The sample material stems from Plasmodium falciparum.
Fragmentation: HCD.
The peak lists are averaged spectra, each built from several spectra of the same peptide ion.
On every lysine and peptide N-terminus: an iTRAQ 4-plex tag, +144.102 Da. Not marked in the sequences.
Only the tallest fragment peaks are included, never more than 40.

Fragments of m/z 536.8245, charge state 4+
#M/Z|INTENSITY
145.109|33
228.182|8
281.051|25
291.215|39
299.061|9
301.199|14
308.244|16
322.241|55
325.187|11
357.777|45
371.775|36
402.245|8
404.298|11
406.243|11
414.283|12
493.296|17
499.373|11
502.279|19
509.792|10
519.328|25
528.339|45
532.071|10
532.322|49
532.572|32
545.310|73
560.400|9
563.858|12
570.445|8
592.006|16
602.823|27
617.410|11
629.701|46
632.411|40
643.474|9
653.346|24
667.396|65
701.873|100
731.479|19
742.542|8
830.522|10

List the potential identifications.
ILKVPTDASQNEIKR
Confidence: 99%

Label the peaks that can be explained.
cleaved tag 145.109; b3++ 322.241; b4++ 371.775; y5++ 402.245; y7++ 509.792; b7-H2O++ 519.328; b7++ 528.339; precursor-H2O++++ 532.322; precursor-NH3++++ 532.572; y8++ 545.310; y3+ 560.400; b8++ 563.858; y13+++ 592.006; y9++ 602.823; y14+++ 629.701; b3+ 643.474; y10++ 653.346; y11++ 701.873; b4+ 742.542

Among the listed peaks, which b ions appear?
b3, b4, b7 and b8.

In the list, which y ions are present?
y3, y5, y7, y8, y9, y10, y11, y13 and y14.

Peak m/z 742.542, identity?
m/z 742.542 represents b4+, namely the first 4 residues (ILKV), charge 1+.